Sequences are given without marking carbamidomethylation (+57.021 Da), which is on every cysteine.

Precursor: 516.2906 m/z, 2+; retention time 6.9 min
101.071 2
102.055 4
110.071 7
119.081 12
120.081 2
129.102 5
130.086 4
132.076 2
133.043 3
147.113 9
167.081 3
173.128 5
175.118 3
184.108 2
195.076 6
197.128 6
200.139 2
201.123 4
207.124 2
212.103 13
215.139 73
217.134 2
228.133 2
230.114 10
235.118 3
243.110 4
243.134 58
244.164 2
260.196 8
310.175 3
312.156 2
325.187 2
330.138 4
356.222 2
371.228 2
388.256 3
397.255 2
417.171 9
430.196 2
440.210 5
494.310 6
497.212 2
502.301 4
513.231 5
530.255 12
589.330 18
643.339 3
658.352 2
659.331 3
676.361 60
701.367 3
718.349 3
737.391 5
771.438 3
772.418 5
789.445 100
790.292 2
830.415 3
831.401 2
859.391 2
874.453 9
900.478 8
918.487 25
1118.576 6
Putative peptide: LELSSNQIK [99%]
Calculated monoisotopic mass: 1030.5659 Da
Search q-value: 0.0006
Neutral mass: 1030.567 Da
Order not fixed by the main ion series: none
Peak labels:
101.07  immonium Q
102.06  immonium E
129.10  y1-H2O
130.09  y1-NH3
147.11  y1
173.13  int(LS-CO)
201.12  int(LS)
215.14  a2
243.11  int(NQ)
243.13  b2
260.20  y2
330.14  int(SNQ)
371.23  y3-NH3
388.26  y3
417.17  int(SSNQ)
502.30  y4
589.33  y5
658.35  y6-H2O
659.33  y6-NH3
676.36  y6
771.44  y7-H2O
772.42  y7-NH3
789.45  y7
900.48  y8-H2O
918.49  y8

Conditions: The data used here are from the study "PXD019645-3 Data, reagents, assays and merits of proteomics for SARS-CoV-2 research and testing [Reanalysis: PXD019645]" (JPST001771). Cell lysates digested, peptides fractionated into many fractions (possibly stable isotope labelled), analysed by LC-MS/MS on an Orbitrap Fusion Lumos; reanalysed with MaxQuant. The sample: material: cells. Proteolysis: trypsin. MS used: Orbitrap Fusion Lumos.